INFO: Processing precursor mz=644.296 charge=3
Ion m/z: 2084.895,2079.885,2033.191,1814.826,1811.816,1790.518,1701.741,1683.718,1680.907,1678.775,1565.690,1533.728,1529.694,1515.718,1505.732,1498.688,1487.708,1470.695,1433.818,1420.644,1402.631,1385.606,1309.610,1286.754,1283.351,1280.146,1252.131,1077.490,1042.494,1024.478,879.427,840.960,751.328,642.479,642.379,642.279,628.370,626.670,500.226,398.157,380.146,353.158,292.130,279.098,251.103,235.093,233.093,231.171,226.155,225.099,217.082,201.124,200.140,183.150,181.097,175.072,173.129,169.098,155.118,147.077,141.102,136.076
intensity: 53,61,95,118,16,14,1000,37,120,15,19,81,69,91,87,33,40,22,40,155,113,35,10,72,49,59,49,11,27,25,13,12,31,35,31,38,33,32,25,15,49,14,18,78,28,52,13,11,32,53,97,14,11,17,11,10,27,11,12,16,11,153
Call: HSGAFHNKYYQSIYDT (confidence 0.99)
PTMs: none | Backbone bonds with an ion: 10 of 15 | Order taken from the database: H1-S2, G3-A4, H6-N7, Y10-S12
Explained peaks: {"1420.644": "b(12)", "136.076": "imm(Y)", "1402.631": "b(12)-H2O", "217.082": "y(2)-H2O", "1515.718": "b(13)-H2O", "1505.732": "a(13)", "1533.728": "b(13)", "225.099": "b(2)", "235.093": "y(2)", "380.146": "y(3)-H2O", "751.328": "b(7)", "1042.494": "b(9)", "500.226": "b(5)", "1024.478": "b(9)-H2O", "1811.816": "b(15)", "1678.775": "b(14)-H2O", "398.157": "y(3)", "353.158": "b(4)", "879.427": "b(8)"}

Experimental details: Species listed for the study: Homo sapiens and Human immunodeficiency virus 1. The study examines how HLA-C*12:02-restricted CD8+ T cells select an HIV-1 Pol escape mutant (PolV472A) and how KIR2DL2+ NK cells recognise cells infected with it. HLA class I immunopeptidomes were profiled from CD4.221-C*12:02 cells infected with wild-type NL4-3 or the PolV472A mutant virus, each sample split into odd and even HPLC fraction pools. Recorded for this sample: strain: CD4.221-C*12:02; material: B lymphoblastoid cells; treatment: HIV-1 NL4-3 PolV472A infection; genotype: virus Pol V472A mutant; time: 3 days post infection; extract: HLA class I peptides (W6/32 immunoprecipitation); fraction: even fraction pool. Note that the peptides were measured with no protease digestion. The mass spectrometer was Q Exactive HF.